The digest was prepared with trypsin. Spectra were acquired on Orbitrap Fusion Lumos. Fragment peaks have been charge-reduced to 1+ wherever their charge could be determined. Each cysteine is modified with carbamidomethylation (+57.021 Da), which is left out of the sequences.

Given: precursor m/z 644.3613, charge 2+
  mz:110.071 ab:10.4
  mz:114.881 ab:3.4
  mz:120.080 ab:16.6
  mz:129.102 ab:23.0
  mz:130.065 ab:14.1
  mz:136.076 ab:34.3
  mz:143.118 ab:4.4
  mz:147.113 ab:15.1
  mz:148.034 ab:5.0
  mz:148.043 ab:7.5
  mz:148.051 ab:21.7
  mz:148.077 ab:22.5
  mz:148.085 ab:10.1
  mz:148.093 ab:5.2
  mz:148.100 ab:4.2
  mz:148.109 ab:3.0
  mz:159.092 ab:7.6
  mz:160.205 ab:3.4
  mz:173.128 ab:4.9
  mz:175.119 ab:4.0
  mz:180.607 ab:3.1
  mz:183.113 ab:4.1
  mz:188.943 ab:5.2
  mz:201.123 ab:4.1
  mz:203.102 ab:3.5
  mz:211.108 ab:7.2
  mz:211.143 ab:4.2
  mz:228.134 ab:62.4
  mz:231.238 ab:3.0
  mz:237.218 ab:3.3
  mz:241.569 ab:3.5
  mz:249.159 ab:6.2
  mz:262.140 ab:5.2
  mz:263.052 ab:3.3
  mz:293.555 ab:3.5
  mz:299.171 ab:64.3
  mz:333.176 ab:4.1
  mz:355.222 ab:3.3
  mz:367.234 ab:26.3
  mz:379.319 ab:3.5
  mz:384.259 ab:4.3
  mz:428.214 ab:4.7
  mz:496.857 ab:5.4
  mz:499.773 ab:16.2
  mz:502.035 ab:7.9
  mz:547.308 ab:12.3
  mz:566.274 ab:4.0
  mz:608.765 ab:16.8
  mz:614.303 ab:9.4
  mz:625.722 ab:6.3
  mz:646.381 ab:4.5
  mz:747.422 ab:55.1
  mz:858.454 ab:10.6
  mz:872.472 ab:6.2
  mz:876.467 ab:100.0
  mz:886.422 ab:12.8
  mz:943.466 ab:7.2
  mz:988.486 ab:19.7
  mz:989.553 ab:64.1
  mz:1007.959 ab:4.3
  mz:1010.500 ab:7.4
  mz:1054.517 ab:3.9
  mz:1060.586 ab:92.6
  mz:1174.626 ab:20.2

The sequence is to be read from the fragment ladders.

The precursor is at m/z 644.3613, its charge is 2+, and its neutral mass is 1286.708 Da.

y series, read from the C-terminus, starting from water plus a proton (19.018):
y1 147.113: +128.095 = K
y2 262.140: +115.027 = perhaps D
y3 333.176: +71.036 = A
y5 547.308: +214.132 = a gap, perhaps L/I + T
y6 646.381: +99.073 = V
y7 747.422: +101.041 = T
y8 876.467: +129.045 = E
y9 989.553: +113.086 = L/I
y10 1060.586: +71.033 = A
y11 1174.626: +114.040 = N
Last y ion to MH+: 113.09 = L/I

Reading the b ions from the N-terminus, with a proton (1.007) as the start:
b2 228.134: +227.127 = a gap, perhaps A + R, or L/I + N, or Q + V
b3 299.171: +71.037 = A

So far the sequence reads LNALETV[gap 214.132]A[gap 115.027]K, with masses in place of the unread parts. Leu and Ile weigh the same, so both are written L.

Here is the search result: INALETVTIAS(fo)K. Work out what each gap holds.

TI weighs 214.132, for the gap of 214.132.
S(fo) weighs 115.027, for the gap of 115.027.
Peptide mass: 1286.708 Da (calculated).

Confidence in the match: 0.90
Peak identities: y1-H2O (129.102), y1 (147.113), int. TV-CO (173.128), int. TV-H2O (183.113), int. TV (201.123), b2-NH3 (211.108), b2 (228.134), y2 (262.140), b3 (299.171), y3 (333.176), int. NALE (428.214), y5 (547.308), y6 (646.381), y7 (747.422), y8-H2O (858.454), y8 (876.467), y9 (989.553), y10 (1060.586), y11 (1174.626)